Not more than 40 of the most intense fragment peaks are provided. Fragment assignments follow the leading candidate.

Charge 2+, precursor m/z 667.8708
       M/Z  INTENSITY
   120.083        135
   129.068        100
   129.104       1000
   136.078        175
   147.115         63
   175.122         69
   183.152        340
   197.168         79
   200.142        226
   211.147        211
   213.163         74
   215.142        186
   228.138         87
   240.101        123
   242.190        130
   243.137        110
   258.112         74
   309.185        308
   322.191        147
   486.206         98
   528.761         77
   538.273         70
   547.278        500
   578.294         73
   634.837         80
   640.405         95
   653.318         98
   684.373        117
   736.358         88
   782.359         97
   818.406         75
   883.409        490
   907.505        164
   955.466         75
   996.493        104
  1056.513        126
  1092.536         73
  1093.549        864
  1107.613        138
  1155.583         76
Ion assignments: 1093.549 -> y9; 547.278 -> y9 2+; 883.409 -> y7; 322.191 -> y2; 120.083 -> imm(F); 242.190 -> b2; 996.493 -> y8; 653.318 -> y5; 782.359 -> y6; 538.273 -> y9-H2O 2+; 175.122 -> y1
Putative peptide: KLPITEMAEFR [0.99]
Modified residues: none | Precursor mass error: +15.5 ppm | Matched intensity: 37% | Bond coverage: 7 of 10 | Stretches of unproven order: K1-L2, M7-E9
Probable second peptide in the scan: EQYTIVIVTHNMQQAAR/3 at m/z 668.02, with 258.112 -> b2; 818.406 -> y7; 955.466 -> y8; 1056.513 -> y9; 1155.583 -> y10

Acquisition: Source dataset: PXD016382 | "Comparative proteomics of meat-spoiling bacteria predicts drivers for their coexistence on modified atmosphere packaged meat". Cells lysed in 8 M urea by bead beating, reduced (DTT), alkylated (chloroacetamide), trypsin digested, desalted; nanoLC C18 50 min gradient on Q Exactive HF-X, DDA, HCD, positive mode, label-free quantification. The sample: material: bacterial cells; medium: meat simulation medium; time: exponential growth phase. Proteolytic enzyme: trypsin. The peptide ions were fragmented by HCD; the mass spectrometer was Q Exactive HF-X.